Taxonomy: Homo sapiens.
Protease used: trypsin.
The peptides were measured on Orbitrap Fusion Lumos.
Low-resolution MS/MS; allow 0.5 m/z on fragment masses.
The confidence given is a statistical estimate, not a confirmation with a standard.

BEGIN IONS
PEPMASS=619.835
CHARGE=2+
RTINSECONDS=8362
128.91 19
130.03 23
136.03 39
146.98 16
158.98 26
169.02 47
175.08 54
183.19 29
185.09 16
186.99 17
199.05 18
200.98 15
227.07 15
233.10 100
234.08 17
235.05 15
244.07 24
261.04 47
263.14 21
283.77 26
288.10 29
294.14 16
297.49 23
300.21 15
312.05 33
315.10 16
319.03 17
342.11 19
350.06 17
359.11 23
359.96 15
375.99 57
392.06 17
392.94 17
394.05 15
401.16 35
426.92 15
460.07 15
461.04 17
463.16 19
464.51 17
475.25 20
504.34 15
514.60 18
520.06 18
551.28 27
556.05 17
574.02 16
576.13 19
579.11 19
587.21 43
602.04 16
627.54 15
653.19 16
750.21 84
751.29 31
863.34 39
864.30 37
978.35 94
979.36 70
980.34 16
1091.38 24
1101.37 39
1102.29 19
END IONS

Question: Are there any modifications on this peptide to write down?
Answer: Reportable modification: yes; oxidation on M1.

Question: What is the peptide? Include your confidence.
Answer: M[+15.9949]LDIYWLLR 0.99

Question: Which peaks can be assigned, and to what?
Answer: 175.08 is y_1 +R, 288.10 is y_2 +L, 401.16 is y_3 +L, 587.21 is y_4 +W, 294.14 is y_4^2, 750.21 is y_5 +Y, 863.34 is y_6 +I, 978.35 is y_7 +D, 1091.38 is y_8 +L, 261.04 is b_2 +M[+15.9949]L, 375.99 is b_3 +D, 233.10 is a_2, 136.03 is imm Y, 158.98 is imm W, 751.29 is y_5 13C, 979.36 is y_7 13C

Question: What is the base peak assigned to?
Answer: m/z 233.10 is labelled a_2, which refers to the first 2 residues (ML), charge 1+, minus CO.

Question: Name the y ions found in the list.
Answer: y1, y2, y3, y4, y5, y6, y7 and y8.

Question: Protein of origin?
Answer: E3 ubiquitin-protein ligase RNF123 (RNF123, Q5XPI4), residues 835 to 843.